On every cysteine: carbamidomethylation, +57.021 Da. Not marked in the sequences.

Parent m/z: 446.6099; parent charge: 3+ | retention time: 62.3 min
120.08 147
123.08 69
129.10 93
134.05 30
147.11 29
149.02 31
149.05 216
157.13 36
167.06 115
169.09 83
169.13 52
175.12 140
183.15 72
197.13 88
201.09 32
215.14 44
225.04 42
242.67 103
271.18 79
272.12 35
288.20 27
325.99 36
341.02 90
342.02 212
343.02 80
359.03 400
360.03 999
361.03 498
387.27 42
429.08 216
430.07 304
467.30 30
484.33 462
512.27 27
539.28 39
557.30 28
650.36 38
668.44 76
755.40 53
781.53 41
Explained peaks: 175.12: y1, 242.67: y4 2+, 271.18: y2-NH3, 272.12: int. AEA, 288.20: y2, 387.27: y3, 467.30: y4-NH3, 484.33: y4, 539.28: b6-H2O, 557.30: b6, 668.44: y6, 781.53: y7
Best candidate: ATAEALLALPVLR
Chance of being right: 99%
Intensity explained: 21%; Bonds covered: 6 of 12; Organism: Homo sapiens; Neutral mass: 1336.808 Da

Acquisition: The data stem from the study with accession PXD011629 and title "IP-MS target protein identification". Sample conditions: material: SDS-PAGE gel band of immunoprecipitate; treatment: immunoprecipitation with monoclonal antibody; extract: antibody pull-down, in-gel digest. The protein sample was treated with trypsin for digestion. Method used for fragmentation: HCD.